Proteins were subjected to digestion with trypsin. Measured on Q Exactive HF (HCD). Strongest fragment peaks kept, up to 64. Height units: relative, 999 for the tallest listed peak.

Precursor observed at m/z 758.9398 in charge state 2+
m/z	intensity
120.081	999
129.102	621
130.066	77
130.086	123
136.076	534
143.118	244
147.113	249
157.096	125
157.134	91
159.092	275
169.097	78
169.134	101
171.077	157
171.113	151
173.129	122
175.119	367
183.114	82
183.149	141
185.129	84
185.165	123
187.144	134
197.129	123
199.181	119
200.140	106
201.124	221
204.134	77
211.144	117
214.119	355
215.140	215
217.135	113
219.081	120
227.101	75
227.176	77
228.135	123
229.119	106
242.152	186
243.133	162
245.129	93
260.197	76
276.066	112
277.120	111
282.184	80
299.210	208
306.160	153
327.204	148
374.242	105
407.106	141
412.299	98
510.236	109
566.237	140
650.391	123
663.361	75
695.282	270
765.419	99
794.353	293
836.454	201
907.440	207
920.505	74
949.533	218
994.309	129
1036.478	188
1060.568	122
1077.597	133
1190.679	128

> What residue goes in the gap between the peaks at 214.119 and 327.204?
The gap equals 113.085 and corresponds to leucine or isoleucine (L/I), which has a residue mass of 113.084.

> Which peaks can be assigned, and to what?
147.113 y1, 260.197 y2, 374.242 y3, 650.391 y5, 765.419 y6, 836.454 y7, 949.533 y8, 1077.597 y9, 1190.679 y10, 157.096 b2, 214.119 b3, 327.204 b4, 130.086 y1-NH3, 1060.568 y9-NH3, 129.102 a2, 299.210 a4, 136.076 immonium Y

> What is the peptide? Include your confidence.
#1 GVGLLQLADYLNIK, 99%
Looks chimeric with: C(cam)DMVDDEEMLELVEMEMR (3+, m/z 758.64): 175.119 y1, 276.066 b2, 306.160 y2, 407.106 b3, 695.282 y5, 794.353 y6, 907.440 y7, 994.309 b8, 1036.478 y8